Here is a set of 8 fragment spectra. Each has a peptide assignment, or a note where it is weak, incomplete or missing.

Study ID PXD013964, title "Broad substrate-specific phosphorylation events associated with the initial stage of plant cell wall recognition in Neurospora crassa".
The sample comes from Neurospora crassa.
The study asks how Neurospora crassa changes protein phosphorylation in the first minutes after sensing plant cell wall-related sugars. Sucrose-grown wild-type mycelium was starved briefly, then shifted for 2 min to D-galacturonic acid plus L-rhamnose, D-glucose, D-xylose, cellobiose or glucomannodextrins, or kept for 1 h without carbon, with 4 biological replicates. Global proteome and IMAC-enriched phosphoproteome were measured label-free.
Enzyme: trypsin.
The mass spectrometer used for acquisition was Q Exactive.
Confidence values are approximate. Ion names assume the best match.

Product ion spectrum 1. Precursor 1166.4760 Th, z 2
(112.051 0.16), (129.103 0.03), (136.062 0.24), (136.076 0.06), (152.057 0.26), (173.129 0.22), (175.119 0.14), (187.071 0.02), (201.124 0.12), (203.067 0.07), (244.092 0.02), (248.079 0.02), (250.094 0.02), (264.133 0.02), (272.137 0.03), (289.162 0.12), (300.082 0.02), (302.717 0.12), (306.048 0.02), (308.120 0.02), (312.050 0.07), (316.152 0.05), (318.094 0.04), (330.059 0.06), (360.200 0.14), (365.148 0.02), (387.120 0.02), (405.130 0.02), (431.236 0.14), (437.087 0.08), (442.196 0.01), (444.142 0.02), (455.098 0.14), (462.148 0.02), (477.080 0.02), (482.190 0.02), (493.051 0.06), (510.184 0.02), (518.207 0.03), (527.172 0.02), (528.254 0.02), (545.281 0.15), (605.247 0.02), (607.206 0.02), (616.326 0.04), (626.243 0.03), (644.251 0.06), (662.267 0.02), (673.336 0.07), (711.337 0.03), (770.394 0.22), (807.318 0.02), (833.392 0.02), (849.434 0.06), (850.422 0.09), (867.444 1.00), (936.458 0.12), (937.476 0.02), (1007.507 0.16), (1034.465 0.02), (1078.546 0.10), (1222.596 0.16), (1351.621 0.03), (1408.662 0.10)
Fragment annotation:
- 175.119: y1 +R
- 289.162: y2 +N
- 360.200: y3 +A
- 431.236: y4 +A
- 545.281: y5 +N
- 616.326: y6 +A
- 673.336: y7 +G
- 770.394: y8 +P
- 867.444: y9 +P
- 201.124: b2 +TV
- 316.152: b3 +D
- 518.207: b5 +SD
- 605.247: b6 +S
- 662.267: b7 +G
- 272.137: y2-NH3
- 528.254: y5-NH3
- 850.422: y9-NH3
- 936.458: y10-H3PO4
- 1007.507: y11-H3PO4
- 1078.546: y12-H3PO4
- 1222.596: y14-H3PO4
- 1351.621: y15-H3PO4
- 1408.662: y16-H3PO4
- 644.251: b7-H2O
- 807.318: b8-H2O
- 173.129: a2
- 187.071: int. GE
- 203.067: int. DS
- 244.092: int. GEG
- 300.082: int. DSD-H2O
- 318.094: int. DSD
- 365.148: int. SGYG
- 136.076: imm(Y)
ID: TVDSDSGYGEGSAAS(+79.97)PPGANAANR via the M+1 peak (0.99)

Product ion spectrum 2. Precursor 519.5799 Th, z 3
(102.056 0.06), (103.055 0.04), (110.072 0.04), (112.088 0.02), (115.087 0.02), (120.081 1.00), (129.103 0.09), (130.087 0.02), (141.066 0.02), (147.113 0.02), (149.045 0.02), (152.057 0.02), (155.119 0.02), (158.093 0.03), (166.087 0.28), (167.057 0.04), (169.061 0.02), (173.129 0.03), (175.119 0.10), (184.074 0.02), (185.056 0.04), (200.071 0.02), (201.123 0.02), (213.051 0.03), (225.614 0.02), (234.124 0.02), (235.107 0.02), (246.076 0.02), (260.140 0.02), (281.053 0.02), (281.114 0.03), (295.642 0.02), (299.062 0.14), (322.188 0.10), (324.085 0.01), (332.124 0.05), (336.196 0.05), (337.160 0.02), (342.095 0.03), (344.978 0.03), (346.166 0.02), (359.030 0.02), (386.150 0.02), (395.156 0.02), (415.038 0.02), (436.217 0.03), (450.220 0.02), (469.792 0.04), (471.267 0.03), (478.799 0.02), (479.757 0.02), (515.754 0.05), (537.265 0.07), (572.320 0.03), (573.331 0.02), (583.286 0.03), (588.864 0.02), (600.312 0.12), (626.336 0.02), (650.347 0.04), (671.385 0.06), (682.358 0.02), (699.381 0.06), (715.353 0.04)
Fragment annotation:
- 175.119: y1 +R
- 436.217: y4 +SSS
- 537.265: y5 +T
- 650.347: y6 +I
- 158.093: y1-NH3
- 166.087: y3-H2O++
- 450.220: b4-H3PO4
- 225.614: b4-H3PO4++
- 395.156: b7-H2O++
- 110.072: imm(H)
- 112.088: imm(R-NH3)
ID: RSS(+79.97)HGTTVITSSSR via the M+1 peak (0.25); RS(+79.97)SHGTTVITSSSR via the M+1 peak (0.20); RSSHGTT(+79.97)VITSSSR via the M+1 peak (0.10); RSSHGT(+79.97)TVITSSSR via the M+1 peak (0.05)
Same sequence; the site is what is uncertain.

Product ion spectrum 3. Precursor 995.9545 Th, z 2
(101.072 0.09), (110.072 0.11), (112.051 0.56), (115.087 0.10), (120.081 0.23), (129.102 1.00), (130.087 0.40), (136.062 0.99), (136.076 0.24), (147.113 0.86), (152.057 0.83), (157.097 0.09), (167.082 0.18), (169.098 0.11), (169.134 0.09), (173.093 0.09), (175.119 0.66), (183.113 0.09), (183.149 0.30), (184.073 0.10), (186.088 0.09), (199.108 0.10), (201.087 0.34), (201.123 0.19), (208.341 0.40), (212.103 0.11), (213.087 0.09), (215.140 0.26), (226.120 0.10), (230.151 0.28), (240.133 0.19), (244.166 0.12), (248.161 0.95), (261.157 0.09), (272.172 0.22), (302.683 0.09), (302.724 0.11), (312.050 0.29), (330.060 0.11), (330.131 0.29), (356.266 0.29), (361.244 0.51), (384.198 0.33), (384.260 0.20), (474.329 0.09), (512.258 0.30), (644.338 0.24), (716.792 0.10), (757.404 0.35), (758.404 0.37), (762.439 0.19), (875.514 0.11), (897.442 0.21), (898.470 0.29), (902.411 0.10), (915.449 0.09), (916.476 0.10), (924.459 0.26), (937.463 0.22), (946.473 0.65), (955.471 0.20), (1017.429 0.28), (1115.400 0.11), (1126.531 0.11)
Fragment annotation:
- 147.113: y1 +K
- 248.161: y2 +T
- 361.244: y3 +L
- 474.329: y4 +I
- 762.439: y8
- 875.514: y9 +I
- 1115.400: b10
- 129.102: y1-H2O
- 130.087: y1-NH3
- 230.151: y2-H2O
- 384.198: b4-H3PO4
- 512.258: b5-H3PO4
- 1017.429: b10-H3PO4
- 946.473: precursor-H3PO4++
- 101.072: imm(Q)
ID: GRTS(+79.97)QSTSDDIGSGSILTK via the M+1 peak (0.45); GRT(+79.97)SQSTSDDIGSGSILTK via the M+1 peak (0.15); GRTSQS(+79.97)TSDDIGSGSILTK via the M+1 peak (0.10); GRTSQSTS(+79.97)DDIGSGSILTK via the M+1 peak (0.10)
Same sequence; the site is what is uncertain.

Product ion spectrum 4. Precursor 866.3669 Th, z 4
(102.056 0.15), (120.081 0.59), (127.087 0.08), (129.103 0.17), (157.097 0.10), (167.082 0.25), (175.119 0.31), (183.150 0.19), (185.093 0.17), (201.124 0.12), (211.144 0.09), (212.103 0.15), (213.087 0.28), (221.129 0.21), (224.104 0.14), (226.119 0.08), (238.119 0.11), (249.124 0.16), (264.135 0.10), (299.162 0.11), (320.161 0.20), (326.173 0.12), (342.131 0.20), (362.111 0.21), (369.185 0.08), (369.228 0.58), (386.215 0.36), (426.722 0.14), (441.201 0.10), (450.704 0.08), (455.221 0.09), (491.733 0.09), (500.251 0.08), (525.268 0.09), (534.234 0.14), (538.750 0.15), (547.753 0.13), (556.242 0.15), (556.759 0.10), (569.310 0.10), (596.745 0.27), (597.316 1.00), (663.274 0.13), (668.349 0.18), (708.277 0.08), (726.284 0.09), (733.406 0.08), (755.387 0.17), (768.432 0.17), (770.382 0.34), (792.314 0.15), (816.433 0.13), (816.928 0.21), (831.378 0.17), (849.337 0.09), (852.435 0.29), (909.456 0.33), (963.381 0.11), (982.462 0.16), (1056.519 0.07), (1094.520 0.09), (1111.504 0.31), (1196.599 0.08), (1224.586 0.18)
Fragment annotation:
- 175.119: y1 +R
- 386.215: y3 +PN
- 500.251: y4 +N
- 597.316: y5 +P
- 299.162: y5++
- 668.349: y6 +A
- 755.387: y7 +S
- 852.435: y8 +P
- 426.722: y8++
- 909.456: y9 +G
- 1056.519: y10 +F
- 201.124: b2 +IS
- 569.310: b5 +RPD
- 770.382: b7 +SN
- 982.462: b9 +PD
- 491.733: b9++
- 1111.504: b10 +E
- 1224.586: b11 +L
- 369.185: y3-NH3
- 320.161: b6-NH3++
- 1196.599: a11
- 157.097: int. PS-CO
- 167.082: int. PS-H2O
- 183.150: int. LP-CO
- 185.093: int. PS
- 211.144: int. LP
- 212.103: int. NP
- 213.087: int. PD
- 326.173: int. PLD
- 342.131: int. PDE
- 441.201: int. PLDD
- 102.056: imm(E)
- 120.081: imm(F)
ID: ISRPDSNPDELPLDDDDS(+79.97)DNDFGPSAPNPNR via the M+1 peak (0.95)

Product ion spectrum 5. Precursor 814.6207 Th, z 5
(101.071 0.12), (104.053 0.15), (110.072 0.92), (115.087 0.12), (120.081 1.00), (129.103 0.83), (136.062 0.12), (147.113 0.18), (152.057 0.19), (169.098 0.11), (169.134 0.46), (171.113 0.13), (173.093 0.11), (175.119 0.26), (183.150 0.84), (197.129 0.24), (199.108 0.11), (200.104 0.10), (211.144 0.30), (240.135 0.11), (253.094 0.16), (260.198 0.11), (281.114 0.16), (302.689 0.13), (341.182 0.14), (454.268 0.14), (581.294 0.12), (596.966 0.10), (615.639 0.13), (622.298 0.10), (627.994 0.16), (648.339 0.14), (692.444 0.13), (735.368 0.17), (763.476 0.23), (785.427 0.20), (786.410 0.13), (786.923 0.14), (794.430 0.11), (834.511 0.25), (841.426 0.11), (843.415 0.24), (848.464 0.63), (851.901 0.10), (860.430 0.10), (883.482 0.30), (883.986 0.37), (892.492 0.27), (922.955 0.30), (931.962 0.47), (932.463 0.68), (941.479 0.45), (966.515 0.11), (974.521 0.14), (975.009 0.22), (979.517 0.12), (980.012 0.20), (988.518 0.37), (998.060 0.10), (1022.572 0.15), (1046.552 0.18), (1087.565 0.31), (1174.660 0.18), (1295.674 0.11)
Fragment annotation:
- 175.119: y1 +R
- 848.464: y8
- 1174.660: y11 +PTK
- 843.415: y16++
- 941.479: y18++ +PV
- 627.994: y18+++
- 1046.552: y20++ +PI
- 931.962: b18++
- 794.430: y16-H3PO4++
- 892.492: y18-H3PO4++
- 932.463: y18-H2O++
- 197.129: b4-NH3++
- 786.410: b15-H2O++
- 922.955: b18-H2O++
- 171.113: int. GI
- 183.150: int. IP-CO
- 199.108: int. PT
- 211.144: int. IP
- 341.182: int. PVSG
- 454.268: int. PVSGI
- 101.071: imm(Q)
- 110.072: imm(H)
- 120.081: imm(F)
ID: KAIPRPQQGHSTNSSESGIPIPVSGISS(+79.97)PTKPTSAFGLR via the M+2 peak (0.40); KAIPRPQQGHSTNSSESGIPIPVSGIS(+79.97)SPTKPTSAFGLR via the M+2 peak (0.15)
Same sequence; the site is what is uncertain.

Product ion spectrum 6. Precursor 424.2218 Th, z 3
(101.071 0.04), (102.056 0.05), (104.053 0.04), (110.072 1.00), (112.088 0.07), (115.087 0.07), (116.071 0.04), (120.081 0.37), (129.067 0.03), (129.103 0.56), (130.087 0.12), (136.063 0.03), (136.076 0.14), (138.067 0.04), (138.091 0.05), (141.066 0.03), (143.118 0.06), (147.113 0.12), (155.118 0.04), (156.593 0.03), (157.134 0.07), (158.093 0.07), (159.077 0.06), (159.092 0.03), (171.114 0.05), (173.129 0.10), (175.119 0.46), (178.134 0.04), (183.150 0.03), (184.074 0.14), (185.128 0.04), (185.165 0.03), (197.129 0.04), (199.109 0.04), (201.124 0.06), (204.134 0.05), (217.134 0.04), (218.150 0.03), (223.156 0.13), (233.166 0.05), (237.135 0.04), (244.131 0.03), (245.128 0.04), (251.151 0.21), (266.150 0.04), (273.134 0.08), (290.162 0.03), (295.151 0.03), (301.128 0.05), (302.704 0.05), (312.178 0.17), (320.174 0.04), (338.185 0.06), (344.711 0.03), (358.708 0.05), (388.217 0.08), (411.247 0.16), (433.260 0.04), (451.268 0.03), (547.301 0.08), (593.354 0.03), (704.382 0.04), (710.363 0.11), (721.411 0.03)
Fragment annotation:
- 175.119: y1 +R
- 312.178: y2 +H
- 156.593: y2++
- 411.247: y3 +V
- 251.151: b2 +HL
- 338.185: b3 +S
- 451.268: b4 +L
- 158.093: y1-NH3
- 295.151: y2-NH3
- 593.354: y5-H3PO4
- 721.411: y6-H3PO4
- 320.174: b3-H2O
- 433.260: b4-H2O
- 217.134: b4-H2O++
- 223.156: a2
- 173.129: int. LS-CO
- 201.124: int. LS
- 237.135: int. VH
- 101.071: imm(Q)
- 110.072: imm(H)
- 112.088: imm(R-NH3)
ID: HLSLQS(+79.97)IVHR via the M+1 peak (0.99)

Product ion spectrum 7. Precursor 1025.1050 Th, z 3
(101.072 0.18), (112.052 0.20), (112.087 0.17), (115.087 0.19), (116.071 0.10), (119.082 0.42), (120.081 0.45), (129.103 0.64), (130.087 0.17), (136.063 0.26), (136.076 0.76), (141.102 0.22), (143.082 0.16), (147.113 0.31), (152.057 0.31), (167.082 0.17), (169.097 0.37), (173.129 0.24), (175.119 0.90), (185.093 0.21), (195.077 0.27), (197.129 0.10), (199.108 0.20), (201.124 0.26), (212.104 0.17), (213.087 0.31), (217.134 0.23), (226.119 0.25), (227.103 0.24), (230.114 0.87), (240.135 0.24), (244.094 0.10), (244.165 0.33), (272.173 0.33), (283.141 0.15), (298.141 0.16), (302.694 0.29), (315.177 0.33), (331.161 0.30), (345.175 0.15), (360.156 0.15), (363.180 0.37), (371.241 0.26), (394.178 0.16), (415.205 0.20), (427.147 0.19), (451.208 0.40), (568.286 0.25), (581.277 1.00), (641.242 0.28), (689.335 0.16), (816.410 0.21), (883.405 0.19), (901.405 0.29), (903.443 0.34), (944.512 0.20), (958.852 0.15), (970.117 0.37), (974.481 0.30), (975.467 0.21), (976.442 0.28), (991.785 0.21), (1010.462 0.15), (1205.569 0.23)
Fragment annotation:
- 175.119: y1 +R
- 689.335: y5
- 345.175: y5++
- 901.405: y7 +PD
- 451.208: y7++
- 230.114: b2 +TQ
- 331.161: b3 +T
- 883.405: y7-H2O
- 212.104: b2-H2O
- 213.087: b2-NH3
- 298.141: int. PEA
- 360.156: int. PFD
- 101.072: imm(Q)
- 112.087: imm(R-NH3)
- 120.081: imm(F)
ID: TQTPFDNSTTALMPEAPS(+79.97)SDPDDDQRR via the M+1 peak (0.25); TQTPFDNSTTALMPEAPSS(+79.97)DPDDDQRR via the M+1 peak (0.20)
Same sequence; the site is what is uncertain.

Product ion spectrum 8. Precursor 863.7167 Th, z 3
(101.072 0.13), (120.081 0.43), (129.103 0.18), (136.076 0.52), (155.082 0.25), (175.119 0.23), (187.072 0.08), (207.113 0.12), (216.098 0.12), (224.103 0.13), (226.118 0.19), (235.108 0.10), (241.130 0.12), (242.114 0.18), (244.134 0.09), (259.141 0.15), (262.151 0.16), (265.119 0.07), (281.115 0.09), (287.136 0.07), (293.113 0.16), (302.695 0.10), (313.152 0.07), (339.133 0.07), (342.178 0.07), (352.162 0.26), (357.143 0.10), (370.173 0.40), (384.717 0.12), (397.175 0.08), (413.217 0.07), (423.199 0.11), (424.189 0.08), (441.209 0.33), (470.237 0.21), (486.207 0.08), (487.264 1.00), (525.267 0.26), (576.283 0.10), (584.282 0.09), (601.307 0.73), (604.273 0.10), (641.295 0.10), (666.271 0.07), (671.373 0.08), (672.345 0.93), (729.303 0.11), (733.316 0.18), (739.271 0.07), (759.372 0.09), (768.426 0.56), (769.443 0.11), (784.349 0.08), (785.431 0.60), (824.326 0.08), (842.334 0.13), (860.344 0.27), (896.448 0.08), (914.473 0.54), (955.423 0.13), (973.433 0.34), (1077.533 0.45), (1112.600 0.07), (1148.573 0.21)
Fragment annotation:
- 175.119: y1 +R
- 262.151: y2 +S
- 487.264: y4 +PQ
- 244.134: y4++
- 601.307: y5 +N
- 672.345: y6 +A
- 785.431: y7 +L
- 914.473: y8 +E
- 1077.533: y9 +Y
- 1148.573: y10 +A
- 759.372: y14++
- 187.072: b2 +AD
- 470.237: y4-NH3
- 584.282: y5-NH3
- 357.143: b4-H3PO4
- 729.303: b8-H3PO4
- 860.344: b9-H3PO4
- 973.433: b10-H3PO4
- 155.082: int. PG
- 207.113: int. AY-CO
- 216.098: int. SQ
- 224.103: int. PGS-H2O
- 226.118: int. PQ
- 235.108: int. AY
- 242.114: int. PGS
- 265.119: int. YE-CO
- 287.136: int. SQA
- 293.113: int. YE
- 313.152: int. PQS
- 370.173: int. PGSQ
- 441.209: int. PGSQA
- 604.273: int. PGSQAY
- 101.072: imm(Q)
- 136.076: imm(Y)
ID: ADS(+79.97)TLSDGMLPGSQAYELANPQSR via the M+1 peak (0.40); ADSTLS(+79.97)DGMLPGSQAYELANPQSR via the M+1 peak (0.30); ADST(+79.97)LSDGMLPGSQAYELANPQSR via the M+1 peak (0.25)
Same sequence; the site is what is uncertain.